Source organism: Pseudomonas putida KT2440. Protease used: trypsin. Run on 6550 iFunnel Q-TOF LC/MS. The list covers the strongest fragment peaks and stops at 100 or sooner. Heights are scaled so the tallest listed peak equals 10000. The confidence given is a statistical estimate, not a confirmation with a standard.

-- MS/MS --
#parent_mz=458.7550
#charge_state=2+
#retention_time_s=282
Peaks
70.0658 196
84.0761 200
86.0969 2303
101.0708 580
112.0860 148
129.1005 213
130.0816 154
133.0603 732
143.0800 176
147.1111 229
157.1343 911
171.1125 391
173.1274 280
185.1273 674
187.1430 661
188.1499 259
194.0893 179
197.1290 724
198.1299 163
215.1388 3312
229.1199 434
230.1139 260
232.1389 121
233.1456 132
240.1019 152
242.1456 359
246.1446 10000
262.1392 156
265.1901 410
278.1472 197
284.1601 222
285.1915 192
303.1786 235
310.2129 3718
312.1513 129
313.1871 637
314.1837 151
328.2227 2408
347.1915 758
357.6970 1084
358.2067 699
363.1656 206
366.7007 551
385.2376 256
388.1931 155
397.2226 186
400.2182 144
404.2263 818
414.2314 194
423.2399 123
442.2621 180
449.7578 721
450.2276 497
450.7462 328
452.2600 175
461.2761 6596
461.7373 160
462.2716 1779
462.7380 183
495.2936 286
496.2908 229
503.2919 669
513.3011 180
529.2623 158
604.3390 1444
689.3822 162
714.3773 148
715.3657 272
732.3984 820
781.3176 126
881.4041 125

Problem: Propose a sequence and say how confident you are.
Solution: ALQTVTAGR - strong

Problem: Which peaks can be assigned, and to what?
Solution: 232.1389 -> y2, 303.1786 -> y3, 404.2263 -> y4, 503.2919 -> y5, 604.3390 -> y6, 732.3984 -> y7, 366.7007 -> y7(2+), 423.2399 -> y8(2+), 185.1273 -> b2, 313.1871 -> b3, 414.2314 -> b4, 513.3011 -> b5, 714.3773 -> y7-H2O, 715.3657 -> y7-NH3, 357.6970 -> y7-H2O(2+), 495.2936 -> b5-H2O, 157.1343 -> a2, 285.1915 -> a3, 449.7578 -> prec-H2O(2+), 230.1139 -> TAG internal, 442.2621 -> LQTV internal, 86.0969 -> imm. L/I, 101.0708 -> imm. Q, 112.0860 -> imm. R-NH3

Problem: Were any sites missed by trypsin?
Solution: No missed cleavages.

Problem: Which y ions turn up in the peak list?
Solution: y2, y3, y4, y5, y6, y7 and y8.